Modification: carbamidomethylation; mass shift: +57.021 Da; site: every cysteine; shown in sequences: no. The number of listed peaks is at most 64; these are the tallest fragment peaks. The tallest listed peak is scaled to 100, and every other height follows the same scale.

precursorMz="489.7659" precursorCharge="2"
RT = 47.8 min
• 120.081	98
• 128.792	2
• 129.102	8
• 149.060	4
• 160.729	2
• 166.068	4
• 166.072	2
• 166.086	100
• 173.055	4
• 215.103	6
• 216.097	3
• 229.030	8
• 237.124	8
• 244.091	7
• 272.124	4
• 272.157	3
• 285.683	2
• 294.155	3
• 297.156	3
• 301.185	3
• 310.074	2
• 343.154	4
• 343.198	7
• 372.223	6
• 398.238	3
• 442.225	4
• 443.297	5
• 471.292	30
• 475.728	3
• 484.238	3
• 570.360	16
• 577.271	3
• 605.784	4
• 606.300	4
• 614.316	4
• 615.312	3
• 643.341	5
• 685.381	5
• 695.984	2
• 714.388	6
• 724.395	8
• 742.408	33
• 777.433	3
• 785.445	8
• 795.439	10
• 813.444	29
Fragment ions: 166.09 is y(1), 120.08 is imm F, 742.41 is b(8), 471.29 is b(5), 813.44 is b(9), 570.36 is b(6), 795.44 is b(9)-H2O, 237.12 is y(2), 724.40 is b(8)-H2O, 785.45 is a(9), 343.20 is b(7) 2+, 244.09 is int. DGA, 372.22 is b(4), 215.10 is int. VD, 685.38 is b(7), 443.30 is a(5), 272.12 is int. VDG, 173.06 is int. DG, 272.16 is int. TAV, 301.19 is b(3), 285.68 is b(6) 2+
Top hit: KATAVVDGAF
Probability: 0.99
Molecular formula: C44H71N11O14
Theoretical neutral mass: 977.5182 Da
Error: -1.0 ppm
Source protein: Peroxiredoxin-2 (PRDX2, P32119)
Observed mass: 977.517 Da
Order taken from the database: K1-T3

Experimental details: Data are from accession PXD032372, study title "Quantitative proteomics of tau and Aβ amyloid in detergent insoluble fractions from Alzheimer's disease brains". Sample species: Homo sapiens. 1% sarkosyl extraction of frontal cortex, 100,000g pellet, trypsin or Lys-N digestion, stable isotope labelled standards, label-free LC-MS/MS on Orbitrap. Recorded for this sample: material: frontal cortex; clinical group: Alzheimer's disease. Digestion: Lys-N. MS/MS on Orbitrap Eclipse, fragmentation by HCD.